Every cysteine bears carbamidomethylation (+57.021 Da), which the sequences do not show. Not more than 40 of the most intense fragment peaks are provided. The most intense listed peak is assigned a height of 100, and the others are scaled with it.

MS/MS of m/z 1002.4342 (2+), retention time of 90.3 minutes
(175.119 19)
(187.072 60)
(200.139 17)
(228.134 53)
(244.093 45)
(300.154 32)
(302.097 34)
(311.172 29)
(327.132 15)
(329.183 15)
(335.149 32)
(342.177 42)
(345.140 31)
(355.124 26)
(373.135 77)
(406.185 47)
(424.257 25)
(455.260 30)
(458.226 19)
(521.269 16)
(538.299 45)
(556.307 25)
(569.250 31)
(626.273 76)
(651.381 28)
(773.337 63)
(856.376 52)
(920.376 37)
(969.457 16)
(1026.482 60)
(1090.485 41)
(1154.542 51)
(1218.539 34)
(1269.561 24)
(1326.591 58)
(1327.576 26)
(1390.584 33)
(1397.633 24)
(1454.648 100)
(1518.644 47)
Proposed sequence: ADGEIGAGDQGLM[Oxidation]FGYACR (very high)
Mods: oxidation on M13; Chemical formula: C83H126N24O30S2; Calculated mass: 2002.8513 Da; Bonds covered: 14 of 18; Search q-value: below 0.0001; From protein: S-adenosylmethionine synthase (metK, A0AAI8QG96); Species: Helicobacter cinaedi; Precursor neutral mass: 2002.854 Da
Interpreted peaks:
mz,ion
175.12,y1
187.07,b2
244.09,b3
300.15,internal-GEI
302.10,internal-DGE
335.15,y2
345.14,a4
355.12,b4-H2O
373.14,b4
406.19,y3
569.25,y4
626.27,y5
773.34,y6
856.38,y7-CH4SO
920.38,y7
969.46,y8-CH4SO
1026.48,y9-CH4SO
1090.49,y9
1154.54,y10-CH4SO
1218.54,y10
1269.56,y11-CH4SO
1326.59,y12-CH4SO
1390.58,y12
1397.63,y13-CH4SO
1454.65,y14-CH4SO
1518.64,y14

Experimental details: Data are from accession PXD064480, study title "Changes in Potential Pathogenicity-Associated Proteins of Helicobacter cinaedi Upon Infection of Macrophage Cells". The sample was taken from Helicobacter cinaedi CCUG 18818 = ATCC BAA-847. Sample conditions: strain: ATCC BAA-847. Proteolytic enzyme: trypsin. The instrument was Q Exactive HF.